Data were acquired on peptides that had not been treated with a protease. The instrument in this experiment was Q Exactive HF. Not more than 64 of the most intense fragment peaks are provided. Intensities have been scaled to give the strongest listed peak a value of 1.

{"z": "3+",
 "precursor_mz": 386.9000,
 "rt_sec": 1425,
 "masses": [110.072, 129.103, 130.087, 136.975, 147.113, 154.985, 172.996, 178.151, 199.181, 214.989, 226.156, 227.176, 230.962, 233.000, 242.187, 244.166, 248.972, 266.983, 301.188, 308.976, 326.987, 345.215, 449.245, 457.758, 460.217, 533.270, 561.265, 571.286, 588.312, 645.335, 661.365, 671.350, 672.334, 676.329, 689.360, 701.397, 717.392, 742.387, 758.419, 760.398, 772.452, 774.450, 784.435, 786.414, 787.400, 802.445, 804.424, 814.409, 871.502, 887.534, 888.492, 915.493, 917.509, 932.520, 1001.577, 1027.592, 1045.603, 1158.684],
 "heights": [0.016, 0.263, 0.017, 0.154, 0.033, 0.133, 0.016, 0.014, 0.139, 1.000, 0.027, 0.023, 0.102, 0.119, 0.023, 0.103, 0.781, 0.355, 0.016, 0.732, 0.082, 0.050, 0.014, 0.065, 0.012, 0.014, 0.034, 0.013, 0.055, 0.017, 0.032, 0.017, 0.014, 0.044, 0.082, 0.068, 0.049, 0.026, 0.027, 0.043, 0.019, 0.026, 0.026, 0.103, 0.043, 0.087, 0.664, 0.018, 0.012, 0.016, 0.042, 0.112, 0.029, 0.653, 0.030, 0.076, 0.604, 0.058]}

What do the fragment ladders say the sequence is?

The precursor at m/z 386.9000 with charge 3+ has a neutral mass of 1157.678 Da.

Take water plus a proton (19.018) as the start and read the y series from the C-terminus:
y1 147.113: +128.095 = K
y2 244.166: +97.053 = P
y3 345.215: +101.049 = T
y ion 717.392: +372.177 = maybe W + W
y ion 804.424: +87.032 = S
y ion 932.520: +128.096 = K
y ion 1045.603: +113.083 = L/I
Step from the last y ion to MH+: 113.08 = L/I

These steps get as far as LLKS<372.177>TPK, leaving the gaps open. L is written for L/I.

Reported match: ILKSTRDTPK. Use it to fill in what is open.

372.177: TRD, 372.176 by calculation
Total: 1157.677 Da calculated, 1157.678 Da from the precursor.

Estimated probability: 99%
Ions assigned: 147.113 -> y1 +K, 244.166 -> y2 +P, 345.215 -> y3 +T, 717.392 -> y6 +TRD, 804.424 -> y7 +S, 932.520 -> y8 +K, 1045.603 -> y9 +L, 227.176 -> b2 +IL, 129.103 -> y1-H2O, 130.087 -> y1-NH3, 226.156 -> y2-H2O, 786.414 -> y7-H2O, 787.400 -> y7-NH3, 915.493 -> y8-NH3, 457.758 -> y8-H2O^2, 1027.592 -> y9-H2O, 199.181 -> a2, 1158.684 -> prec, 460.217 -> internal STRD